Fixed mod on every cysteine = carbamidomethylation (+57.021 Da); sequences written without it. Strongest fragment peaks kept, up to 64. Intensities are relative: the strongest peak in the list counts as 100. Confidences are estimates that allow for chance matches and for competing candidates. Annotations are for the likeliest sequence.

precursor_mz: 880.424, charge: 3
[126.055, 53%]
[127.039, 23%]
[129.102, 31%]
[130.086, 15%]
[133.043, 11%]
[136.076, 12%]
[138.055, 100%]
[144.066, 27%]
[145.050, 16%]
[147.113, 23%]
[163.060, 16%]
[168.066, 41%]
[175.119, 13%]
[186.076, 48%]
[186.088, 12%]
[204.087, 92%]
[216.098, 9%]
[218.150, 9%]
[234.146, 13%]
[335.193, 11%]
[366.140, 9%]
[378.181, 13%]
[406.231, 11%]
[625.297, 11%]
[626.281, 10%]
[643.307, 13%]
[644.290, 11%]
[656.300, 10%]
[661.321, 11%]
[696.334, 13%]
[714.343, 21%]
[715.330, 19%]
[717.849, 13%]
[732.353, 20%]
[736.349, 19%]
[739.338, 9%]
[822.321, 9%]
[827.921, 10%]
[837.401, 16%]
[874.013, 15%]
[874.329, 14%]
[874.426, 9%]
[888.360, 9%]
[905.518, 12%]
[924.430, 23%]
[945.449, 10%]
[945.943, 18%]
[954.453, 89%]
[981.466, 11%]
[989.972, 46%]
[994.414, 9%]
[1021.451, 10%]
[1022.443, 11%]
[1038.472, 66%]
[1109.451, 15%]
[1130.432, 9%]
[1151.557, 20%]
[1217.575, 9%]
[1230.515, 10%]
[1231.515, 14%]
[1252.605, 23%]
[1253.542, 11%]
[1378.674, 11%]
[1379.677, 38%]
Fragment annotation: 147.113 is y1 | 234.146 is y2 | 335.193 is y3 | 406.231 is y4 | 736.349 is y7 | 837.401 is y8 | 924.430 is y9 | 1038.472 is y10 | 1151.557 is y11 | 1252.605 is y12 | 954.453 is y18 2+ | 989.972 is y19 2+ | 186.088 is b2 | 661.321 is b7 | 732.353 is b8 | 129.102 is y1-H2O | 130.086 is y1-NH3 | 1021.451 is y10-NH3 | 945.449 is y18-H2O 2+ | 945.943 is y18-NH3 2+ | 981.466 is y19-NH3 2+ | 643.307 is b7-H2O | 644.290 is b7-NH3 | 714.343 is b8-H2O | 715.330 is b8-NH3 | 216.098 is int NT | 656.300 is int PSSQQQ
Top hit: ANTTSSVAPSSQQQTINSTSQDATSK (near certain, 99%)
PTMs: none
Chemical formula: C104H175N33O47
Theoretical neutral mass: 2638.2318 Da
Measured neutral mass: 2638.250 Da
Likely also present: RDEVCNNINDCHDGTDEVDCAK (3+, m/z 879.36): 218.150 is y2 | 378.181 is y3 | 888.360 is b7 | 994.414 is y9 | 1109.451 is y10 | 1230.515 is b10

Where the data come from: The sample derives from Bombyx mori. The study characterises the N-glycome and N-glycoproteome of the silkworm Bombyx mori larvae and pupae, including virus-susceptible and virus-resistant strains, and finds glucuronylated and phosphorylcholine-modified glycans. The deposited run is a HILIC-enriched tryptic glycopeptide sample used to identify which proteins carry these glycans. Recorded for this sample: extract: HILIC glycopeptide enrichment, trypsin in-solution digest. enzyme=trypsin. Spectra were recorded on Q Exactive HF using HCD fragmentation.